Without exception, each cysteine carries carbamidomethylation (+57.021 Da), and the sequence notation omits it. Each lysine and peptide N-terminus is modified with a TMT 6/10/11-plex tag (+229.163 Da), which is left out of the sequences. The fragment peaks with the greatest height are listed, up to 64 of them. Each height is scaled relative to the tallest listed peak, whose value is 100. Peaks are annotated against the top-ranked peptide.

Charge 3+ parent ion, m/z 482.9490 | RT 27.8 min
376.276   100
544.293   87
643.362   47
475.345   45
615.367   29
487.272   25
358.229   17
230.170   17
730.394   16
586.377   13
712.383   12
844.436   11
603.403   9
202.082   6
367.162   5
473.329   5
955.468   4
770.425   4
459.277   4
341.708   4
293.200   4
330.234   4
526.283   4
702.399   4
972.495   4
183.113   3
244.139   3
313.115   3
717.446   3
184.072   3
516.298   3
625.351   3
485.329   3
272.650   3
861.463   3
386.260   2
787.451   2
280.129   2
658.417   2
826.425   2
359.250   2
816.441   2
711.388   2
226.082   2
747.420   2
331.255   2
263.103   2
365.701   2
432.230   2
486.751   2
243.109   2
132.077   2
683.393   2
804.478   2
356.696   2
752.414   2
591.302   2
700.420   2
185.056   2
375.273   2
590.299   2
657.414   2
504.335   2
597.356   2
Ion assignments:
376.276  y(1) +K
475.345  y(2) +V
603.403  y(3) +Q
717.446  y(4) +N
804.478  y(5) +S
358.229  b(1) +Q
487.272  b(2) +E
544.293  b(3) +G
643.362  b(4) +V
730.394  b(5) +S
844.436  b(6) +N
972.495  b(7) +Q
359.250  y(1)-NH3
586.377  y(3)-NH3
700.420  y(4)-NH3
787.451  y(5)-NH3
526.283  b(3)-H2O
625.351  b(4)-H2O
712.383  b(5)-H2O
826.425  b(6)-H2O
955.468  b(7)-NH3
330.234  a(1)
459.277  a(2)
516.298  a(3)
615.367  a(4)
702.399  a(5)
816.441  a(6)
184.072  internal-SN-H2O
202.082  internal-SN
243.109  internal-NQ
230.170  cleaved tag
Potential peptides:
  QEGVSNQVK, 99%
Modified residues: only the fixed ones
Precursor error: +0.5 ppm
Bonds covered: 8 of 8
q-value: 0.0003
Species: Mus musculus
Neutral mass: 1445.825 Da

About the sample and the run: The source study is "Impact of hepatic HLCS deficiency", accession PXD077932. The material is from Mus musculus. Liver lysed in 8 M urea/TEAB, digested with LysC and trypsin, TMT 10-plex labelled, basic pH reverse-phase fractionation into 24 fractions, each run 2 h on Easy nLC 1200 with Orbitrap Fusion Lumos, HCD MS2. Sample details: run type: fraction series; material: liver; genotype: Hlcs floxed; time: 24 h fasted; tmt mix: eGFP-injected control and iCre-injected Hlcs liver knockout; fraction: 17. Enzymatic digestion was performed using trypsin. Tandem mass spectra were obtained on Orbitrap Fusion Lumos by means of HCD fragmentation.